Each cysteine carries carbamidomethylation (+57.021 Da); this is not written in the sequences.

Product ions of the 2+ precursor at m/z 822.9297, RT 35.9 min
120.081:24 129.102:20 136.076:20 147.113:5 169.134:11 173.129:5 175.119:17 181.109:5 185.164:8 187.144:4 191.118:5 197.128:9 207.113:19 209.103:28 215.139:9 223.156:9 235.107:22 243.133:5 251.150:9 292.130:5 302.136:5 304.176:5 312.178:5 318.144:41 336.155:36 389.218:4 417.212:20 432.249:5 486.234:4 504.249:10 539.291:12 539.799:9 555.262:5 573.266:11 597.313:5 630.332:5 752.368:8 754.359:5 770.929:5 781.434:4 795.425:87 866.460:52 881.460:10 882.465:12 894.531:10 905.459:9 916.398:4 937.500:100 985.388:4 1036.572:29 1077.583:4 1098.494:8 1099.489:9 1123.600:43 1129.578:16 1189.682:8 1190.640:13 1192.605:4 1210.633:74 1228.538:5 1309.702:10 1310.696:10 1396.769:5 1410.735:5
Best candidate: SFTVSSVAAPSWLHR (very high, 99%)
Modified residues: none | Theoretical neutral mass: 1643.8420 Da | Precursor mass error: +1.7 ppm | Explained intensity: 63% | Cleavages seen: 10 of 14 | From protein: Vigilin (HDLBP, Q00341) | Position in protein: 363-377 | Observed mass: 1643.845 Da
Marked peaks:
m/z 120.08: immonium F
m/z 175.12: y1
m/z 207.11: a2
m/z 223.16: internal-LH-CO
m/z 235.11: b2
m/z 251.15: internal-LH
m/z 312.18: y2
m/z 318.14: b3-H2O
m/z 336.16: b3
m/z 417.21: b4-H2O
m/z 504.25: b5-H2O
m/z 795.43: y6
m/z 866.46: y7
m/z 937.50: y8
m/z 1036.57: y9
m/z 1123.60: y10
m/z 1210.63: y11
m/z 1309.70: y12
m/z 1310.70: y12 isotope

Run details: Source species: Homo sapiens. Sample details: run type: fraction series; strain: Hep3B; material: cells; health: hepatocellular carcinoma; method: Q Exactive, data-dependent LC-MS/MS; fraction: fraction 17. Fragment ions were generated by HCD.